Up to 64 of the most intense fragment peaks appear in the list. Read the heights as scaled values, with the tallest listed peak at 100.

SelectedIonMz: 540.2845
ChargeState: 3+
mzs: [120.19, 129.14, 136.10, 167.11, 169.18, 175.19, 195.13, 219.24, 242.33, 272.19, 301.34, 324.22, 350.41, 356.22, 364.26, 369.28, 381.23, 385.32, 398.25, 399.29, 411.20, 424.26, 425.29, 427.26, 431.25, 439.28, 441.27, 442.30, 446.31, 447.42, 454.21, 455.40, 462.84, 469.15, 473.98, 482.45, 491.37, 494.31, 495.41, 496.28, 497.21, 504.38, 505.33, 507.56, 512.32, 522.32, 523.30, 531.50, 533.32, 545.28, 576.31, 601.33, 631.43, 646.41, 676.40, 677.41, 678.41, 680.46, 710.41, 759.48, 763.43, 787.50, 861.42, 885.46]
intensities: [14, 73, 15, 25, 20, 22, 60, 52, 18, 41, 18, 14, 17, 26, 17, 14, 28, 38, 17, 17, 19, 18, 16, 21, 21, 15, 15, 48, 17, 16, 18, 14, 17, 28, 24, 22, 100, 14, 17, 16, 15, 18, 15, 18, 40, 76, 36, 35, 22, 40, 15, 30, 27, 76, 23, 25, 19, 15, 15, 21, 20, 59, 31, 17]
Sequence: LKPVS(+79.97)PGTITC(+57.02)PLR, probability 90%; LKPVSPGT(+79.97)ITC(+57.02)PLR, probability 10%
These differ only in where the modification sits.
Molecular formula: C68H120N19O22PS
Precursor mass error: +0.2 ppm
Observed mass: 1617.832 Da
Order not fixed by the main ion series: L1-K2, P3-I9, P12-L13
Labelled peaks under the best match: 175.19 = y1+, 385.32 = y3+, 545.28 = y4+, 646.41 = y5+, 242.33 = b2+, 759.48 = y6+ or b7+

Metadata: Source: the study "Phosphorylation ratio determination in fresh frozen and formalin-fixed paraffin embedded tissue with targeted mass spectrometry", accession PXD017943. The sample was obtained from Homo sapiens. Analysis was carried out on Orbitrap Fusion Lumos. Low-resolution MS/MS; allow 0.5 m/z on fragment masses.